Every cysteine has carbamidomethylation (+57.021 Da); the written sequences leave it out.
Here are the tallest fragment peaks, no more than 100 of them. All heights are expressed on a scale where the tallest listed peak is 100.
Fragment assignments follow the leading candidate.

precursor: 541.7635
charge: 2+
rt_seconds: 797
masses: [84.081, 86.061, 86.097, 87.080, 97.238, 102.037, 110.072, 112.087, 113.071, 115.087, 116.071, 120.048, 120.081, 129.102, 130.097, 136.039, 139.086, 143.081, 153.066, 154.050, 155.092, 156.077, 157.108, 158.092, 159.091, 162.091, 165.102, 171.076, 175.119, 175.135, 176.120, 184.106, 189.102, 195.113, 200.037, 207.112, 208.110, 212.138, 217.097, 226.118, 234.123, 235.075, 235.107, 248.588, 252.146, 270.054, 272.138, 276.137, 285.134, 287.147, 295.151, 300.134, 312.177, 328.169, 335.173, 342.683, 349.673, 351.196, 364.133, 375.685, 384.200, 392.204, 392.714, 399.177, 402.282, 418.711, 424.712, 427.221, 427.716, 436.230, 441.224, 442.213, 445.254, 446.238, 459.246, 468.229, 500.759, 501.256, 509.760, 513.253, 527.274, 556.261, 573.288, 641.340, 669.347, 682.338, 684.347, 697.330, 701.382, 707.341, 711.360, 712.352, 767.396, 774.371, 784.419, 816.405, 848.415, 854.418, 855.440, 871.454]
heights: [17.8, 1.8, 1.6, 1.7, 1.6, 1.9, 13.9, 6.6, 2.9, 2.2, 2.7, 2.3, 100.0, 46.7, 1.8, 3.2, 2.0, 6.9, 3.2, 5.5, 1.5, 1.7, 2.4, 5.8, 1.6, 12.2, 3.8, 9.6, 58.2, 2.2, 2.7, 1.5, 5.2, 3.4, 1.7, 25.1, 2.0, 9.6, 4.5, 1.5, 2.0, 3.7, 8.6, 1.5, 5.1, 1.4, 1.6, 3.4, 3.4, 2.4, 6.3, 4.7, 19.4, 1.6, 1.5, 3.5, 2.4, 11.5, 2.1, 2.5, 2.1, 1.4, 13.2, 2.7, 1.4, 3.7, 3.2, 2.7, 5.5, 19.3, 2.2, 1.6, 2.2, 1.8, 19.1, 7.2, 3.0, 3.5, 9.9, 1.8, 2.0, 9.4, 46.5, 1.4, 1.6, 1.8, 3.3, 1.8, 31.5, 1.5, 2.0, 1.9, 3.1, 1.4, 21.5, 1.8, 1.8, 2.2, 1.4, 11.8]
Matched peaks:
175.119,y1 +R
312.177,y2 +H
459.246,y3 +F
573.288,y4 +N
287.147,y4(2+)
701.382,y5 +K
351.196,y5(2+)
848.415,y6 +M(+15.99)
424.712,y6(2+)
468.229,y7(2+) +S
235.107,b2 +FS
157.108,y1-H2O
158.092,y1-NH3
295.151,y2-NH3
556.261,y4-NH3
342.683,y5-NH3(2+)
784.419,y6-CH4SO
392.714,y6-CH4SO(2+)
871.454,y7-CH4SO
436.230,y7-CH4SO(2+)
217.097,b2-H2O
364.133,b3-H2O
446.238,b4-CH4SO
207.112,a2
509.760,parent-CH4SO(2+)
235.075,internal SM(+15.99)
276.137,internal M(+15.99)K
285.134,internal FH
399.177,internal NFH
527.274,internal KNFH
84.081,immonium K-NH3
110.072,immonium H
112.087,immonium R-NH3
120.081,immonium F
176.120,y1 M+1
Possible sequences:
1. FSM(+15.99)KNFHR | very high
Mods: oxidation on M3
Monoisotopic mass: 1081.5127 Da
Precursor error: -0.3 ppm
Share of listed intensity explained: 69%
Backbone bonds with an ion: 7 of 7
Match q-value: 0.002
Precursor neutral mass: 1081.512 Da
Peptide ends: one end was not made by the enzyme

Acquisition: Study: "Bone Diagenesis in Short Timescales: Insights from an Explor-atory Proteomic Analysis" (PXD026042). This sample is of Rattus rattus origin. The sample: material: limb bone; extract: acid-insoluble guanidine hydrochloride extract. Digestion: trypsin. Tandem mass spectra were obtained on Q Exactive HF.